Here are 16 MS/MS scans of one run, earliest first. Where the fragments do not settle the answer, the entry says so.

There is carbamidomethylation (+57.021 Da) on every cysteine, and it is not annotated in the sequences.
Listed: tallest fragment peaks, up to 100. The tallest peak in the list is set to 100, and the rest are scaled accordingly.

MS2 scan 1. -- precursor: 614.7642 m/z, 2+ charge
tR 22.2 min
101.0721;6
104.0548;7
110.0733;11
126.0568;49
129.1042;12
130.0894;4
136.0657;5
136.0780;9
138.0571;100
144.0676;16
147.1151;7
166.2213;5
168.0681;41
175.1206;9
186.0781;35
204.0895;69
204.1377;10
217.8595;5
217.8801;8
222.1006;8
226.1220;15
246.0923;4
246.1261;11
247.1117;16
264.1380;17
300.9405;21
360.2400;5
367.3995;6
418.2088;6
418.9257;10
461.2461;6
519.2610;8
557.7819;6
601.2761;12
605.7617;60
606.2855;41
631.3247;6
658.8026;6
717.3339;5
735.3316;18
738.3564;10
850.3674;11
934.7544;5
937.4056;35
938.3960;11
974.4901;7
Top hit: QYSDESTNER (probable, 95%)
Mass error: +11.0 ppm
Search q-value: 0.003
Source protein: histidine kinase (walK, A0A5E9H107)
Neutral mass: 1227.514 Da
Interpreted peaks:
| m/z | ion |
|---|---|
| 101.0721 | a1 |
| 136.0780 | Imm-Y |
| 175.1206 | y1 |
| 264.1380 | a2 |
| 418.2088 | y3 |
| 519.2610 | y4 |
| 605.7617 | precursor-H2O++ |
| 606.2855 | y5 |
| 717.3339 | y6-H2O |
| 735.3316 | y6 |
| 850.3674 | y7 |
| 937.4056 | y8 |

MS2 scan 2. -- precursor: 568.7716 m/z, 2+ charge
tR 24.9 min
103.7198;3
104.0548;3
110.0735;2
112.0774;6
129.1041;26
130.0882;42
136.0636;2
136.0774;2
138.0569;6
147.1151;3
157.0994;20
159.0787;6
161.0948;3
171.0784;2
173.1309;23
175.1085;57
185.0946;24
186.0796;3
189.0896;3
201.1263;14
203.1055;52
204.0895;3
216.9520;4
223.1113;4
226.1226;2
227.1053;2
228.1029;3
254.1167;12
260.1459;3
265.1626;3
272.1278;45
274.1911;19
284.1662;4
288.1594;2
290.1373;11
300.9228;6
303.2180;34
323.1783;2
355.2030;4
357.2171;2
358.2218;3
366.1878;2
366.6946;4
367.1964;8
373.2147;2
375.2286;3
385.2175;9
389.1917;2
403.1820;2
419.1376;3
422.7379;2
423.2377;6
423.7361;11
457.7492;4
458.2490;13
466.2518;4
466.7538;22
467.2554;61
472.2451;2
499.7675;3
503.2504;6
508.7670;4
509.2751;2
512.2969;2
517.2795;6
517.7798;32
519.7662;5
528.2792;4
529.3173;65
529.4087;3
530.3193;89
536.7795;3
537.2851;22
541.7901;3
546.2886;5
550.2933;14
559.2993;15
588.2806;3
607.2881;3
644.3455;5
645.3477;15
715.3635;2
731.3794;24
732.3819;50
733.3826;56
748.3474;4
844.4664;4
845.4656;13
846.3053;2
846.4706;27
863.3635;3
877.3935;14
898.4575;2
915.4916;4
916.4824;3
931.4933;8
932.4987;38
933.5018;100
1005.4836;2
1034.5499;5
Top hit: no reliable match
Neutral mass: 1135.529 Da

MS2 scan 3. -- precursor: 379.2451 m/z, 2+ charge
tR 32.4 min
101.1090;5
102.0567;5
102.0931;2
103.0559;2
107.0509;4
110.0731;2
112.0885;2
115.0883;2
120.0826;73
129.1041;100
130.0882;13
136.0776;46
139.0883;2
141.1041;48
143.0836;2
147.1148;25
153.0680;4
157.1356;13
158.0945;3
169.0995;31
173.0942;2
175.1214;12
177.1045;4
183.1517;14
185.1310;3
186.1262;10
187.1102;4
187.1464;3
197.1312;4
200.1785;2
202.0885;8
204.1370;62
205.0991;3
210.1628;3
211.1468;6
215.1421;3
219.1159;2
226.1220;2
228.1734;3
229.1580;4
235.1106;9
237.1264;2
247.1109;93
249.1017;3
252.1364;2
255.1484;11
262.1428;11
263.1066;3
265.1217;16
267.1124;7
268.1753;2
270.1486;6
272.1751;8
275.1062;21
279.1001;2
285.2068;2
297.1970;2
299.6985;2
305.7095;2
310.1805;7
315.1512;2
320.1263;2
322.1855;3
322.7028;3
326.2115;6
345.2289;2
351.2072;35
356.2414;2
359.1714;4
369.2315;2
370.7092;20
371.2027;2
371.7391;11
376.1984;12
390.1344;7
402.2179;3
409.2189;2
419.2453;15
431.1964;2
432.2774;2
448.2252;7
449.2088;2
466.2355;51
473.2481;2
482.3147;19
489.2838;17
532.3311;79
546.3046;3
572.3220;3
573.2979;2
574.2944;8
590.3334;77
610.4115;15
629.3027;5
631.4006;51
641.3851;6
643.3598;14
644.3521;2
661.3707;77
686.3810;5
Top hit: unassigned
Neutral mass: 756.476 Da

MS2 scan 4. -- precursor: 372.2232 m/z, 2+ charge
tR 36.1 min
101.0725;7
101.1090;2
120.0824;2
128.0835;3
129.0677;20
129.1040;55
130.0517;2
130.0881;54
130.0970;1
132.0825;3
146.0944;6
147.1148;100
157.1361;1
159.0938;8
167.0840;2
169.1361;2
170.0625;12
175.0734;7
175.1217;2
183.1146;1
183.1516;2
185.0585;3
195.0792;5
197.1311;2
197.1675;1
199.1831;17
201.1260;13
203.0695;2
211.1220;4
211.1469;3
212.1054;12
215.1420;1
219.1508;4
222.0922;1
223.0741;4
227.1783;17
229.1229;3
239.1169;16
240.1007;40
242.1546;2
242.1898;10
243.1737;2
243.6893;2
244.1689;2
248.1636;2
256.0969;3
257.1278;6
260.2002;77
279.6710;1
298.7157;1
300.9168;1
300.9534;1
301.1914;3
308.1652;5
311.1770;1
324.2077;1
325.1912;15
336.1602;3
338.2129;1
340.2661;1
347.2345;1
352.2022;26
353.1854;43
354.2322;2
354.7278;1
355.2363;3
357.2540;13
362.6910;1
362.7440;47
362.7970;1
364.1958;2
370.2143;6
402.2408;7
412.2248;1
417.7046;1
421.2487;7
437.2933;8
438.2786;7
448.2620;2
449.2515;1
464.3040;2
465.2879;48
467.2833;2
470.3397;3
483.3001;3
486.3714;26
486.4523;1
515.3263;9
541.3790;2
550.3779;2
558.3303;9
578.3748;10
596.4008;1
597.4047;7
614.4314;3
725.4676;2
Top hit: DSAIPLK (favoured, 80%)
Neutral mass: 742.432 Da
Interpreted peaks:
| m/z | ion |
|---|---|
| 101.1090 | Imm-K |
| 129.1040 | y1-H2O |
| 130.0881 | y1-NH3 |
| 147.1148 | y1 |
| 175.0734 | a2 |
| 185.0585 | b2-H2O |
| 203.0695 | b2 |
| 242.1898 | y2-H2O |
| 243.1737 | y2-NH3 |
| 256.0969 | b3-H2O |
| 260.2002 | y2 |
| 357.2540 | y3 |
| 470.3397 | y4 |
| 541.3790 | y5 |

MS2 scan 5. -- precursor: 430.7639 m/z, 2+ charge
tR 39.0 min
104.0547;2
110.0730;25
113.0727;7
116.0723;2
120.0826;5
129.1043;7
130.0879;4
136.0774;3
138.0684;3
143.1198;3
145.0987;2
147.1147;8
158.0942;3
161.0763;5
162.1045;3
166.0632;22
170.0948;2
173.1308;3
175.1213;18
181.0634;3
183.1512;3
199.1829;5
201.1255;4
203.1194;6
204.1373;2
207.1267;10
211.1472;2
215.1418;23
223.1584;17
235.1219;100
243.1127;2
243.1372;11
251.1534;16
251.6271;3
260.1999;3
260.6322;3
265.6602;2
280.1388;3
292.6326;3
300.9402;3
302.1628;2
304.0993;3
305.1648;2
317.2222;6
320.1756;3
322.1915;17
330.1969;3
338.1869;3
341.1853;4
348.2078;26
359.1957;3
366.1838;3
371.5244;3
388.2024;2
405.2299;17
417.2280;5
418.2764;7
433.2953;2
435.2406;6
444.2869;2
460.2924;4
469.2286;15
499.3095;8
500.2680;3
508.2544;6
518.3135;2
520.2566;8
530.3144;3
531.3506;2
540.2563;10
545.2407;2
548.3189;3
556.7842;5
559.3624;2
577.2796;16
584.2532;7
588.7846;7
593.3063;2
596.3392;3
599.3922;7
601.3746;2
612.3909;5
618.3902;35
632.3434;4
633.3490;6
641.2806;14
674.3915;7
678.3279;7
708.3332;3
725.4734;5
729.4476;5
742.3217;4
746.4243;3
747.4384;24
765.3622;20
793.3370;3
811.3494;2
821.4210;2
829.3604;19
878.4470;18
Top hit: IESLTGIK (probable, 90%)
Mass error: +13.7 ppm
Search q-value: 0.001
Source protein: Cardiolipin synthase (cls, A0AAW8R6A7)
Neutral mass: 859.513 Da
Interpreted peaks:
| m/z | ion |
|---|---|
| 129.1043 | y1-H2O |
| 130.0879 | y1-NH3 |
| 147.1147 | y1 |
| 201.1255 | y4-NH3++ |
| 215.1418 | a2 |
| 243.1372 | b2 |
| 260.1999 | y2 |
| 317.2222 | y3 |
| 618.3902 | y6 |
| 747.4384 | y7 |
Likely interfering peptide: IPHISTGDM[Oxidation]FR/3 at m/z 430.55, with y1 175.1213, b2 211.1472, y2 322.1915, b3 348.2078, y3 469.2286, y4 584.2532, y5 641.2806, b8 821.4210, y7 829.3604

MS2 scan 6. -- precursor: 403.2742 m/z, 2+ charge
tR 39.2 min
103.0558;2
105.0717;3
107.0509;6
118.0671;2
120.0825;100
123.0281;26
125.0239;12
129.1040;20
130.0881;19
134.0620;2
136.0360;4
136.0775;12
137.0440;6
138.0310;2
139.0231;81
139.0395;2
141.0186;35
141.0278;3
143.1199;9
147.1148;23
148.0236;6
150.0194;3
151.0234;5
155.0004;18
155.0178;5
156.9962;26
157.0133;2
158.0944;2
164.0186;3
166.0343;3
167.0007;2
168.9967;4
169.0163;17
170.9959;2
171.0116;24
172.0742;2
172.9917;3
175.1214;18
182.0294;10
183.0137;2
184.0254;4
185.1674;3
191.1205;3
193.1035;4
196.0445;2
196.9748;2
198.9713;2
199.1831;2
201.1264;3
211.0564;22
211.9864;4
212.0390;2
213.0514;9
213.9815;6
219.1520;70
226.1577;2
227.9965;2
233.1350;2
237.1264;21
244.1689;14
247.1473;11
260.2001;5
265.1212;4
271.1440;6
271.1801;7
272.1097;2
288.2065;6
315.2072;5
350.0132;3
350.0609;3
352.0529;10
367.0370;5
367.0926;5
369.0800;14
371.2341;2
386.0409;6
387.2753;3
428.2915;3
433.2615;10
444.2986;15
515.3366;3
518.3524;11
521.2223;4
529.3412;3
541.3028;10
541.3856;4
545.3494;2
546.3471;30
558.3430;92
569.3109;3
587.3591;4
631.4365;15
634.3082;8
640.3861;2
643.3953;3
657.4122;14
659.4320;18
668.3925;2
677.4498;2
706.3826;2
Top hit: no peptide assigned
Neutral mass: 804.534 Da

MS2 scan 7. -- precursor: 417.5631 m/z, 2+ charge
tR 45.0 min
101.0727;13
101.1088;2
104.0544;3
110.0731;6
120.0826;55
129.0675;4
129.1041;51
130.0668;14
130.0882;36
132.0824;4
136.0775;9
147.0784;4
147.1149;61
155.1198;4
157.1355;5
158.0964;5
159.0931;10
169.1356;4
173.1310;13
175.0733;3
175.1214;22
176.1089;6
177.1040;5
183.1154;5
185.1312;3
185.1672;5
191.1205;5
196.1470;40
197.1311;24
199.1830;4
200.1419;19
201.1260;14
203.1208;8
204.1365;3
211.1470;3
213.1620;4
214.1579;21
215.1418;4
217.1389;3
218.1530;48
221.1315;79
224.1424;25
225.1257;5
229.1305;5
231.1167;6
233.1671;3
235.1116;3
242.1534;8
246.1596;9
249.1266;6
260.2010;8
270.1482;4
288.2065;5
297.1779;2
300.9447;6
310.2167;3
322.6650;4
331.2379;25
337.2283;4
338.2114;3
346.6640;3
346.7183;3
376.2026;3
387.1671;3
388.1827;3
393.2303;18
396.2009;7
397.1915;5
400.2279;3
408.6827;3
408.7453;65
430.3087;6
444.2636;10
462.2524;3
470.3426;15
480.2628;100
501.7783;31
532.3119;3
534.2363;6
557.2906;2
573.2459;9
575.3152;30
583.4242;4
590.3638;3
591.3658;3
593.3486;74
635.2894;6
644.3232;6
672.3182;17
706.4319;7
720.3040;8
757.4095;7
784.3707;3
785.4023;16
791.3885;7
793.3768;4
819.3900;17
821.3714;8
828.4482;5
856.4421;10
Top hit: unknown
Neutral mass: 833.112 Da

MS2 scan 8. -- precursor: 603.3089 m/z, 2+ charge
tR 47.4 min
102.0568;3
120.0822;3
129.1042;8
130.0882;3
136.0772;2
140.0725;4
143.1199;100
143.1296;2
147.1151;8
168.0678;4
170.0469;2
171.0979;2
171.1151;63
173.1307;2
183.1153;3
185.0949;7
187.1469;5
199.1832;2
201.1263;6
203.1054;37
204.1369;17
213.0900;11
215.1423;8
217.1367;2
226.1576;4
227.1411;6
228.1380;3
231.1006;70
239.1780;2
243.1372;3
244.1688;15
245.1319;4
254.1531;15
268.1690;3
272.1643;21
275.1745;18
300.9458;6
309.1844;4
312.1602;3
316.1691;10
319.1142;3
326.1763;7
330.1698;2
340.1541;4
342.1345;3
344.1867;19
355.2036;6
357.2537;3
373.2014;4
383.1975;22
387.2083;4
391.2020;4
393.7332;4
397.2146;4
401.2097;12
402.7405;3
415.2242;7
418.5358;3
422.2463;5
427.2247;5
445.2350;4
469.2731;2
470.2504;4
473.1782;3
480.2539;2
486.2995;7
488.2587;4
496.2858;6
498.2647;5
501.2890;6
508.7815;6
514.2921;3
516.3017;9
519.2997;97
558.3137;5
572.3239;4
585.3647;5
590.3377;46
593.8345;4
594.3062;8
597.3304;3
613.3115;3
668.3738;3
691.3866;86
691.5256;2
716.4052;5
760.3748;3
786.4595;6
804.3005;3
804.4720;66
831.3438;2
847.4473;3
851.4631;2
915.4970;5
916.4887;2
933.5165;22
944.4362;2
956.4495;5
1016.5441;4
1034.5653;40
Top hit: QTEMMVELPK (probable, 90%)
Mass error: +16.6 ppm
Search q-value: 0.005
Source protein: Hydroxyacid dehydrogenase (CKN69_07155, A0A7Z8G4I7)
Neutral mass: 1204.603 Da
Interpreted peaks:
| m/z | ion |
|---|---|
| 102.0568 | Imm-E |
| 129.1042 | y1-H2O |
| 130.0882 | y1-NH3 |
| 147.1151 | y1 |
| 213.0900 | b2-NH3 |
| 226.1576 | y2-H2O |
| 227.1411 | y2-NH3 |
| 244.1688 | y2 |
| 342.1345 | b3-NH3 |
| 357.2537 | y3 |
| 415.2242 | y7-H2O++ |
| 469.2731 | y4-NH3 |
| 473.1782 | b4-NH3 |
| 486.2995 | y4 |
| 585.3647 | y5 |
| 594.3062 | precursor-H2O++ |
| 716.4052 | y6 |
| 831.3438 | b7-H2O |
| 847.4473 | y7 |
| 944.4362 | b8-H2O |
Likely interfering peptide: AVTELTAPFAGK/2 at m/z 602.84, with b2 171.1151, y2 204.1369, b3 272.1643, y3 275.1745, b4 401.2097, y4 422.2463, b5 514.2921, y5 519.2997, y6 590.3377, y7 691.3866, y8 804.4720, y9 933.5165, y10 1034.5653

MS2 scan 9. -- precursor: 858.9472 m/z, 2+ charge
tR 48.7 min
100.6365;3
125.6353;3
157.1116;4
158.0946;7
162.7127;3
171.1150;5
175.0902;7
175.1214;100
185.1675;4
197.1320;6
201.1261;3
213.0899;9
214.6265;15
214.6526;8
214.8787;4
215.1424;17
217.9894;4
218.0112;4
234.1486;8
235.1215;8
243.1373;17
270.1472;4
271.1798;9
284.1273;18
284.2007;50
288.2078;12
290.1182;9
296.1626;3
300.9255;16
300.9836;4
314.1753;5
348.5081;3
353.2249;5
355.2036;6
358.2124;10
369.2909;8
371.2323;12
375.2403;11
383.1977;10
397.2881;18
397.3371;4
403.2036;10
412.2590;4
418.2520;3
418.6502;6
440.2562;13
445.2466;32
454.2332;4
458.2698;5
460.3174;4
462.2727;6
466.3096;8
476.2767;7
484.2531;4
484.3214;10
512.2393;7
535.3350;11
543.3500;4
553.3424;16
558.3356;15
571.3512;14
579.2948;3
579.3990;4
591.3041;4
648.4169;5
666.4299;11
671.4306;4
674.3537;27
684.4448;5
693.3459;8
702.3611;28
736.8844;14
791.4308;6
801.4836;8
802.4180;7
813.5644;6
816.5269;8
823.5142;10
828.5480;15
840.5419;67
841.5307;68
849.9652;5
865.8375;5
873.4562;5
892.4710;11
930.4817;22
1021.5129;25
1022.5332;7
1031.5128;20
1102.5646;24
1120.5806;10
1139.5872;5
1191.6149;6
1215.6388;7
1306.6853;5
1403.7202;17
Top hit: EIAPDAVETTVDLESK (probable, 90%)
Mass error: +19.4 ppm
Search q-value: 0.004
Neutral mass: 1715.880 Da
Interpreted peaks:
| m/z | ion |
|---|---|
| 215.1424 | a2 |
| 234.1486 | y2 |
| 243.1373 | b2 |
| 296.1626 | b3-H2O |
| 314.1753 | b3 |
| 458.2698 | y4-H2O |
| 476.2767 | y4 |
| 579.2948 | b6-H2O |
| 591.3041 | y5 |
| 693.3459 | y13-H2O++ |
| 702.3611 | y13++ |
| 791.4308 | y7 |
| 892.4710 | y8 |
| 1021.5129 | y9 |
| 1102.5646 | y10-H2O |
| 1120.5806 | y10 |
| 1191.6149 | y11 |
| 1403.7202 | y13 |

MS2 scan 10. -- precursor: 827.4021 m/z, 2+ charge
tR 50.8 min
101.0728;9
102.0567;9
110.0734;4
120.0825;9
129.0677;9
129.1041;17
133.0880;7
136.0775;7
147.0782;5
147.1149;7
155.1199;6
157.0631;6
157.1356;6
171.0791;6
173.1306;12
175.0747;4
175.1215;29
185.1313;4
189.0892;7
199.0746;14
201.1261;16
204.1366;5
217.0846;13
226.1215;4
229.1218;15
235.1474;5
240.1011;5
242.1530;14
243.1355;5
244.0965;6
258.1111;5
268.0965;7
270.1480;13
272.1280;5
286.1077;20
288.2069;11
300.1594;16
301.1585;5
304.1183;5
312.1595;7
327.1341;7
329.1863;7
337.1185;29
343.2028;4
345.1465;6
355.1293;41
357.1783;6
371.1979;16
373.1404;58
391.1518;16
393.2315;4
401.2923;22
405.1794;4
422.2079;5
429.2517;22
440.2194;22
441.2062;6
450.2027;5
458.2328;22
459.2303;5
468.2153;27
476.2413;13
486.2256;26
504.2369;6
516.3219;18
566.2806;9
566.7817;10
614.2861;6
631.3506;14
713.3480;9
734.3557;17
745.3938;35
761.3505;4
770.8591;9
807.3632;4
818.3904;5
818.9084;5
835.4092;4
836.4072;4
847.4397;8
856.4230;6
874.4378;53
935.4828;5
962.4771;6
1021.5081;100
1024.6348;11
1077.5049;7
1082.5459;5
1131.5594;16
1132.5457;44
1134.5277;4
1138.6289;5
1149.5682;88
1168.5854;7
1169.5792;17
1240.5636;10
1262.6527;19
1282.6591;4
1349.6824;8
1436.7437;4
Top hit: unassigned
Neutral mass: 1652.790 Da

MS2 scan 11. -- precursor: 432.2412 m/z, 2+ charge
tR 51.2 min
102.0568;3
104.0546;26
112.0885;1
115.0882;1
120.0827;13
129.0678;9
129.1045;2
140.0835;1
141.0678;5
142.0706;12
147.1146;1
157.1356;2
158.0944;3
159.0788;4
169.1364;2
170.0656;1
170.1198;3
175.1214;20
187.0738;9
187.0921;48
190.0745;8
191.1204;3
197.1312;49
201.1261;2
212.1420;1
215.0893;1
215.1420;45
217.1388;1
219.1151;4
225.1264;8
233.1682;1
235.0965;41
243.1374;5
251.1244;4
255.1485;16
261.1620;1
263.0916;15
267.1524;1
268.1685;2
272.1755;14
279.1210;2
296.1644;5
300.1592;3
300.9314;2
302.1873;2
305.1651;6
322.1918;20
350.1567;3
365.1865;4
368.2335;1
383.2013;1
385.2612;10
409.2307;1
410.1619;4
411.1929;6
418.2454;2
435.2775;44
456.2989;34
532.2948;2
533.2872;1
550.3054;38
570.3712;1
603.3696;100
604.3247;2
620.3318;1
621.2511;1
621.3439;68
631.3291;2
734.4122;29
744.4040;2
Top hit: EIADLFR (secure, 98%)
Mass error: +15.0 ppm
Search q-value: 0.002
Source protein: Aminotransferase (CKN69_07635, A0A7Z8CYZ9)
Neutral mass: 862.468 Da
Interpreted peaks:
| m/z | ion |
|---|---|
| 102.0568 | a1 |
| 112.0885 | Imm-R-NH3 |
| 120.0827 | Imm-F |
| 158.0944 | y1-NH3 |
| 159.0788 | AD-CO internal |
| 175.1214 | y1 |
| 187.0738 | AD internal |
| 215.1420 | a2 |
| 225.1264 | b2-H2O |
| 233.1682 | LF-CO internal |
| 243.1374 | b2 |
| 261.1620 | LF internal |
| 296.1644 | b3-H2O |
| 300.1592 | IAD internal |
| 305.1651 | y2-NH3 |
| 322.1918 | y2 |
| 411.1929 | b4-H2O |
| 435.2775 | y3 |
| 532.2948 | y4-H2O |
| 550.3054 | y4 |
| 621.3439 | y5 |
Likely interfering peptide: MMFAIPR/2 at m/z 433.23, with b2 263.0916, y2 272.1755, y3 385.2612, b3 410.1619, y4 456.2989, y5 603.3696, y6 734.4122

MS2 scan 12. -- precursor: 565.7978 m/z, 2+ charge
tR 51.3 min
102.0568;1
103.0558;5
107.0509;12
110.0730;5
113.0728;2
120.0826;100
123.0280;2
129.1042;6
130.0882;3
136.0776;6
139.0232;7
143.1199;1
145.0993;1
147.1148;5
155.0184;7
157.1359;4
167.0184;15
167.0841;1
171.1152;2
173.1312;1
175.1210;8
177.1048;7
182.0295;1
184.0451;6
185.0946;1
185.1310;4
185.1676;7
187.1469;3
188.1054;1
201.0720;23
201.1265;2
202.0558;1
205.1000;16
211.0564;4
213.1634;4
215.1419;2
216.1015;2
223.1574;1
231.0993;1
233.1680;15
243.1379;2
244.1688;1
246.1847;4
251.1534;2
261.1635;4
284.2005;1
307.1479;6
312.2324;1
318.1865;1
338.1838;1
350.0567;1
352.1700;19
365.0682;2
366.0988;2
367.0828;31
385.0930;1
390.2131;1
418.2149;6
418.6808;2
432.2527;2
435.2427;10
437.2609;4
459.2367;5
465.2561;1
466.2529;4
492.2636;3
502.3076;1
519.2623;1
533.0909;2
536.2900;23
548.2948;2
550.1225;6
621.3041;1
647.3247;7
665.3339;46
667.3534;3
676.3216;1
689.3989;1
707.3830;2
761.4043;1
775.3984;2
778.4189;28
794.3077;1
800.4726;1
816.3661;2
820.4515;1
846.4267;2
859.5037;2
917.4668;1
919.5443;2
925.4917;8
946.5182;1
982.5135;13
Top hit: not identified
Neutral mass: 1129.581 Da

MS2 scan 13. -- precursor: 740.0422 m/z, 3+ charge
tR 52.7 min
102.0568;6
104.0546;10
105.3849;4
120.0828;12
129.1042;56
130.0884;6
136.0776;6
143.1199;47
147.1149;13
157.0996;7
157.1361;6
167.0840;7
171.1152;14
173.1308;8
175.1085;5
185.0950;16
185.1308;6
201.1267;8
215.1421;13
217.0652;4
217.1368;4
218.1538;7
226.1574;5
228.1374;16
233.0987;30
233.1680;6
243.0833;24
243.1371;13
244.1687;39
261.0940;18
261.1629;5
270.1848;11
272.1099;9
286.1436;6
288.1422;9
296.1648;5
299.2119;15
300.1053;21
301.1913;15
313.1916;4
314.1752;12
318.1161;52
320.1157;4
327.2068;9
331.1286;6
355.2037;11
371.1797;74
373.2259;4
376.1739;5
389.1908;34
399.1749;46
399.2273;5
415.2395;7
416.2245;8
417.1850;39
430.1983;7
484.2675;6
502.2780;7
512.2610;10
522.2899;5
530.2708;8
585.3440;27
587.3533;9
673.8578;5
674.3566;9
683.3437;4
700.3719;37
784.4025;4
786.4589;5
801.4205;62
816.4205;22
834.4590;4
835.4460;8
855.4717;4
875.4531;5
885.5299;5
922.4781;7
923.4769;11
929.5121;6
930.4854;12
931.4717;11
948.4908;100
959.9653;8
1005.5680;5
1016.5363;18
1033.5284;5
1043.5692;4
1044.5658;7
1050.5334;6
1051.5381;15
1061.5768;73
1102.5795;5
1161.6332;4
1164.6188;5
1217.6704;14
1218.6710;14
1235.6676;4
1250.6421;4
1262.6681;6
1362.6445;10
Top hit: unidentified
Neutral mass: 2217.105 Da

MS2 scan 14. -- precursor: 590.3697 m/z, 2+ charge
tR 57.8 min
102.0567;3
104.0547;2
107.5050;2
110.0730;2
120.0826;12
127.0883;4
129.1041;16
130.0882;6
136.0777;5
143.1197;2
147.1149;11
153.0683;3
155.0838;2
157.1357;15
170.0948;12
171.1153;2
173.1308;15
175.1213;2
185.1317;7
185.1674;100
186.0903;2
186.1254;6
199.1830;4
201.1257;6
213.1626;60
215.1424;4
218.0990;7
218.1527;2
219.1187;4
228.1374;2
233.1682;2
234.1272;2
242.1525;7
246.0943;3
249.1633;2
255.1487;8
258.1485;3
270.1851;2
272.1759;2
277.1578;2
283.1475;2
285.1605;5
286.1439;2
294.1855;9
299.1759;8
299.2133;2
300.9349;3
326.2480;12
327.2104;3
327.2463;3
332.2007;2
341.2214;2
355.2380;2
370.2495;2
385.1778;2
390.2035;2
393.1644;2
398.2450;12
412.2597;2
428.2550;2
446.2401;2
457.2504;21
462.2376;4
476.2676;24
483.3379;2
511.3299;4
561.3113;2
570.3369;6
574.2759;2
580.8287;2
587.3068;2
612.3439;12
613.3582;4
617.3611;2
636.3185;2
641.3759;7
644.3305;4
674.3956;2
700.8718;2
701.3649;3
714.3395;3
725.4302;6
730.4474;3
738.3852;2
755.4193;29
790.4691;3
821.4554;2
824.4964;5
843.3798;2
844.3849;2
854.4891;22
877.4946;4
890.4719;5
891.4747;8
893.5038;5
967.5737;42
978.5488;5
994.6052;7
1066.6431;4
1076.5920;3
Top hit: no peptide assigned
Neutral mass: 1178.725 Da

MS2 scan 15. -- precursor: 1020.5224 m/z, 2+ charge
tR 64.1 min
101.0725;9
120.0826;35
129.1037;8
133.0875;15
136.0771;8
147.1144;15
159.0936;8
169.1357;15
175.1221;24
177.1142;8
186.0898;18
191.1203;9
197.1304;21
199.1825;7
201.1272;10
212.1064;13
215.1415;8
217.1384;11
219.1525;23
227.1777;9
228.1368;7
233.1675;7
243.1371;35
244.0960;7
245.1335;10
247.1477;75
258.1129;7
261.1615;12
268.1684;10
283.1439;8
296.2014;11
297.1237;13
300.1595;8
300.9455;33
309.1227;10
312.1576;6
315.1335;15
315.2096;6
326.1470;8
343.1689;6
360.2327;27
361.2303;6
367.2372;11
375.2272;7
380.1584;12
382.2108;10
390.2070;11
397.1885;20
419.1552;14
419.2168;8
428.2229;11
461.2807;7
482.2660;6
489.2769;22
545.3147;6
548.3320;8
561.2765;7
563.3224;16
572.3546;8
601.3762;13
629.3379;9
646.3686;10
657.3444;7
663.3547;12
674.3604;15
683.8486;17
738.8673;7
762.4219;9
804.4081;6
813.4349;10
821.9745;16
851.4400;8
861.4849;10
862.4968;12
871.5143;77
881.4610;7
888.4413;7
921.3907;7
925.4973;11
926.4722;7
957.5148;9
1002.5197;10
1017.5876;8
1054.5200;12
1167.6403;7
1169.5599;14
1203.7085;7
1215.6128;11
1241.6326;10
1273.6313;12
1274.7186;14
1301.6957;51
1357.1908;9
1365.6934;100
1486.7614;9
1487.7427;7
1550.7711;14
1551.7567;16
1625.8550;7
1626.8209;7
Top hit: unknown
Neutral mass: 2039.030 Da

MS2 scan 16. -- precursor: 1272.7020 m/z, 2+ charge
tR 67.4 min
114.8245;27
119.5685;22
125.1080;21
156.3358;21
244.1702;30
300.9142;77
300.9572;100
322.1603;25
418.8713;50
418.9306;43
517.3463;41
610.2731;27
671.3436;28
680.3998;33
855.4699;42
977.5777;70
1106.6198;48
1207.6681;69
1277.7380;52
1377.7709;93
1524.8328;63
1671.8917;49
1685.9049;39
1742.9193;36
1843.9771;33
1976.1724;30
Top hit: ALAGSSTLTAFFGITEPTVYGVTLK (probable, 90%)
Mass error: +14.6 ppm
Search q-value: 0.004
Neutral mass: 2543.389 Da
Interpreted peaks:
| m/z | ion |
|---|---|
| 680.3998 | y6 |
| 855.4699 | b10-H2O |
| 977.5777 | y9 |
| 1106.6198 | y10 |
| 1207.6681 | y11 |
| 1377.7709 | y13 |
| 1524.8328 | y14 |
| 1671.8917 | y15 |
| 1742.9193 | y16 |
| 1843.9771 | y17 |

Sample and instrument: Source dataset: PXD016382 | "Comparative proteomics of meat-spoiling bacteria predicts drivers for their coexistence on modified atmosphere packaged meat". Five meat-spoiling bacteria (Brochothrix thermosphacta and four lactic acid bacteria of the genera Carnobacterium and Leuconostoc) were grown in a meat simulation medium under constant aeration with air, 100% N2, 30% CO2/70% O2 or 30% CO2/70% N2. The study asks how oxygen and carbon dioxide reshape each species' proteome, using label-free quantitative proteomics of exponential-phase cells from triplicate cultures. Protein cleavage by trypsin. Peptides were fragmented with HCD and the spectra were recorded on Q Exactive HF-X.